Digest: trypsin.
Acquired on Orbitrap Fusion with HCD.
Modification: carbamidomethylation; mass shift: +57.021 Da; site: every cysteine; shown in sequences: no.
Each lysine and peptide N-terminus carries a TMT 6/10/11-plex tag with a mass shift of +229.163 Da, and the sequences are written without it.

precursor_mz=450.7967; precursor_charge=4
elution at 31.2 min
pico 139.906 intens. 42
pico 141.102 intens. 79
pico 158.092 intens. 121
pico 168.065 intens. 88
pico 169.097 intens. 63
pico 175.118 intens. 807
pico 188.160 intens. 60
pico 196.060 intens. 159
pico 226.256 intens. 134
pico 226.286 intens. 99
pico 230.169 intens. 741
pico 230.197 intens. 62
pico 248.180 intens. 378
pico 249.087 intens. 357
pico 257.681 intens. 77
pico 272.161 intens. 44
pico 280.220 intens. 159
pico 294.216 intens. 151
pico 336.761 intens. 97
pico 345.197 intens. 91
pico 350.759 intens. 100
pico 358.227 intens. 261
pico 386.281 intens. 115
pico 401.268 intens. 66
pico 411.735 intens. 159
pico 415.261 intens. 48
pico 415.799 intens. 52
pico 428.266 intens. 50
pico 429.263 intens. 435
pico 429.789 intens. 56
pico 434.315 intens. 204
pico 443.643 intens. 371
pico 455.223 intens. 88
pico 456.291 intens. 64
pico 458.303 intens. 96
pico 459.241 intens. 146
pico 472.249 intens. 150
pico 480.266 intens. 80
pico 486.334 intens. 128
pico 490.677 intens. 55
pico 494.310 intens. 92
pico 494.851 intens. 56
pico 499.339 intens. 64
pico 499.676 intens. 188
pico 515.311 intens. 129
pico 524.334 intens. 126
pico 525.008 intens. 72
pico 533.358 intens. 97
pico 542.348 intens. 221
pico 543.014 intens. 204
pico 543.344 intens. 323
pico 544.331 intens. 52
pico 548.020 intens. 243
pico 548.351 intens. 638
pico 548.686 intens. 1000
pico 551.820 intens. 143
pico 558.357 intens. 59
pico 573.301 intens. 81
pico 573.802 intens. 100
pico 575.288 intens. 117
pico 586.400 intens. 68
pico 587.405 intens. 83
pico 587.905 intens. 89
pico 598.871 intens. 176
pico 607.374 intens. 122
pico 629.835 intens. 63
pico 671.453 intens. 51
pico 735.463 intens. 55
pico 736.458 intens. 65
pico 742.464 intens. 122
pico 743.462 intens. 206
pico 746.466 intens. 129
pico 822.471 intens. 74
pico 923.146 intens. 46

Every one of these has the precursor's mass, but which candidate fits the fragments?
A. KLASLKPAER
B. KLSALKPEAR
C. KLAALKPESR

The answer is A, KLASLKPAER. Matched b and y fragment ions: 12 for A, 9 for B and 6 for C.

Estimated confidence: 99%
Peak annotations:
158.092: y1-17
175.118: y1
230.169: whole tag
272.161: internal LAS
294.216: b1^2
350.759: b2^2
386.281: b3^2
415.261: y5^2
429.789: b4^2
443.643: b6^3
455.223: y4-17
472.249: y4
486.334: b5^2
499.676: b8^3
515.311: y7^2
598.871: y9-17^2
607.374: y9^2